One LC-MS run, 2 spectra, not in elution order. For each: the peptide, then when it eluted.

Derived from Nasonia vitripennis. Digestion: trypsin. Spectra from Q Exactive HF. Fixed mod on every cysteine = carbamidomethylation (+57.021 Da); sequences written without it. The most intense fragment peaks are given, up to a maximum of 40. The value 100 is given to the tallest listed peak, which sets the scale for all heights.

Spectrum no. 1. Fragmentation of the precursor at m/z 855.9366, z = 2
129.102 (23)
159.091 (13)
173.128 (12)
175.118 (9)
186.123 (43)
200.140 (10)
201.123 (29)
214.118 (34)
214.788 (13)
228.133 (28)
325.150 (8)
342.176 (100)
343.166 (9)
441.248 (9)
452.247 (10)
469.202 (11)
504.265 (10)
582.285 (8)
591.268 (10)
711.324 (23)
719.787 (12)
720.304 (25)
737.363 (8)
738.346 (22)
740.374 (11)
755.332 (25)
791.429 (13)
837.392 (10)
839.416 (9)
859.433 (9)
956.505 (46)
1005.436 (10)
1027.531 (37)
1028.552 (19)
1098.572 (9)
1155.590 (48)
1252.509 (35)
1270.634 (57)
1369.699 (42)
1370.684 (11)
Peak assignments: y4 = 504.265, y8 = 956.505, y9 +A = 1027.531, y10 +A = 1098.572, y11 +G = 1155.590, y12 +N(deam) = 1270.634, y13 +V = 1369.699, b2 +NV = 214.118, b3 +Q = 342.176, b4 +V = 441.248, y1-H2O = 129.102, y7-H2O = 839.416, y14-H2O²⁺ = 740.374, b3-NH3 = 325.150, b8-H2O = 737.363, b8-NH3 = 738.346, a2 = 186.123, int(VQ-CO) = 200.140, int(VQ) = 228.133, int(PQQD) = 469.202, int(PQQDL) = 582.285, int(PQQDLE) = 711.324
Peptide call: NVQVN(deam)GAAVPQQDLEK, probability 0.99
Eluted at 44.7 min

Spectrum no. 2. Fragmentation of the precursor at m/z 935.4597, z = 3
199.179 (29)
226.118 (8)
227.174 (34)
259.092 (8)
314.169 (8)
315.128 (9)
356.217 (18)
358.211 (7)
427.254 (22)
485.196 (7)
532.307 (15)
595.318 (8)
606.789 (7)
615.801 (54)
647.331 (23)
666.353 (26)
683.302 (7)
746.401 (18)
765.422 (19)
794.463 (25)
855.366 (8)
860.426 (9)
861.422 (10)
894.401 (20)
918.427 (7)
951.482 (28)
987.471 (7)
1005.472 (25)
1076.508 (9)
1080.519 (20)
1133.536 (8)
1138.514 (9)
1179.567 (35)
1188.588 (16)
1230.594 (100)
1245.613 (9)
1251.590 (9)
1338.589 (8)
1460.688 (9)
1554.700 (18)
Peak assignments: y5 = 532.307, y6 +N(deam) = 647.331, y7 +V = 746.401, y8 +D = 861.422, y10 +GS = 1005.472, y11 +A = 1076.508, y12 +G = 1133.536, y13 +P = 1230.594, y13²⁺ = 615.801, y15 +TE = 1460.688, b2 +LL = 227.174, b3 +E = 356.217, b7 = 794.463, b11 = 1245.613, y3-H2O = 358.211, y10-H2O = 987.471, y13-H2O²⁺ = 606.789, a2 = 199.179, int(PGA) = 226.118, int(EE) = 259.092, int(PGAGSD) = 485.196
Peptide call: LLEEPLVAGYCVTEPGAGSDVN(deam)GVQTK, probability 0.99
Eluted at 78.4 min